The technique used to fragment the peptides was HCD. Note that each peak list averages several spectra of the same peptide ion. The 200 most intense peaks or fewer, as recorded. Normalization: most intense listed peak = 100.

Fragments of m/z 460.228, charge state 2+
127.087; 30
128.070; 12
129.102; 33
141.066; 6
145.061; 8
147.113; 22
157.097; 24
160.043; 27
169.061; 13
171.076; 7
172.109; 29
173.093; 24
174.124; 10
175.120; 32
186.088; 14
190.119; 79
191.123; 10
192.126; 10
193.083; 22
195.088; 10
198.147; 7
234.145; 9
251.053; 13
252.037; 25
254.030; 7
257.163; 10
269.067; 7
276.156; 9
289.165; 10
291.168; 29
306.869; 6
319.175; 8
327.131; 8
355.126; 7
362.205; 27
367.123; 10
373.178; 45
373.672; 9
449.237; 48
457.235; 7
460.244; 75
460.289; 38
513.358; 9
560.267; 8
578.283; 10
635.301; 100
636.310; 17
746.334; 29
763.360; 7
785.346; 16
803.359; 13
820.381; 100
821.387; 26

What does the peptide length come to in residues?
A total of 10 residues.

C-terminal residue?
Lysine, K.

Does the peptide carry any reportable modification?
No modifications to list.

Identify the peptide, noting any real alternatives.
VGQGESAGSK
Reliability: near certain
Other candidates: none found

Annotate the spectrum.
mz,ion
129.102,a2+
145.061,int GS
147.113,y1+
157.097,b2+
186.088,int GQ
234.145,y2+
257.163,a3+
291.168,y3+
362.205,y4+
373.178,y8-H2O++
373.672,y8-NH3++
449.237,y5+
560.267,y6-H2O+
578.283,y6+
635.301,y7+
636.310,y7+ iso1
746.334,y8-NH3+
763.360,y8+
803.359,y9-NH3+
820.381,y9+
821.387,y9+ iso1

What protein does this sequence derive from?
Filaggrin (FLG, P20930), residues 1576 to 1585.

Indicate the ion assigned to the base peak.
At m/z 635.301 the ion is y7+, which denotes the last 7 residues (GESAGSK), charge 1+.

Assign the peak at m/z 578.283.
m/z 578.283 corresponds to y6+, i.e. the last 6 residues (ESAGSK), charge 1+.